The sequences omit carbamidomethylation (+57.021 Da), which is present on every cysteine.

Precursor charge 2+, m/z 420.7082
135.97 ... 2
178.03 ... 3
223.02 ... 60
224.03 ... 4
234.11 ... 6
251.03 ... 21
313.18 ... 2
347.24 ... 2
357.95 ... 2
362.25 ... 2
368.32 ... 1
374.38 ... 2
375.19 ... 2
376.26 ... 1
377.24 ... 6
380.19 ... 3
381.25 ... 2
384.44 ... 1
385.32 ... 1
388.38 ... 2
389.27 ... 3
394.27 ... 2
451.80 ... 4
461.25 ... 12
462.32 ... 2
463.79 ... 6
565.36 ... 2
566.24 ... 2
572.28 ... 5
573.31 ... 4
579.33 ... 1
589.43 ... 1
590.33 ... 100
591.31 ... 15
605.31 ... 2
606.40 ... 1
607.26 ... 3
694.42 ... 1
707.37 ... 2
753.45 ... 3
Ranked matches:
- SYENLSK - very high, 99%
Chemical formula: C36H57N9O14
Calculated monoisotopic mass: 839.4025 Da
Precursor mass error: -0.8 ppm
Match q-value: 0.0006
Measured neutral mass: 839.402 Da
Residues the ladder does not order: S6-K7
Fragment ions: 234.11 is y2+ | 347.24 is y3+ | 461.25 is y4+ | 590.33 is y5+ | 753.45 is y6+ | 377.24 is y6++ | 251.03 is b2+ | 380.19 is b3+ | 607.26 is b5+ | 572.28 is y5-H2O+ | 223.02 is a2+ | 135.97 is imm Y | 462.32 is y4+ M+1 | 591.31 is y5+ M+1

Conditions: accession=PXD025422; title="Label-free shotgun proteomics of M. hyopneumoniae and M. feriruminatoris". Species in the dataset: Mesomycoplasma hyopneumoniae 232 and Mycoplasma feriruminatoris. Recorded for this sample: strain: 232; material: cells; medium: Hayflick medium without glucose with 0.5% sodium pyruvate; time: 48 h growth. Protease used: trypsin. Fragment spectra were generated by CID and measured on LTQ Orbitrap Velos. Fragment m/z values are accurate only to about 0.5.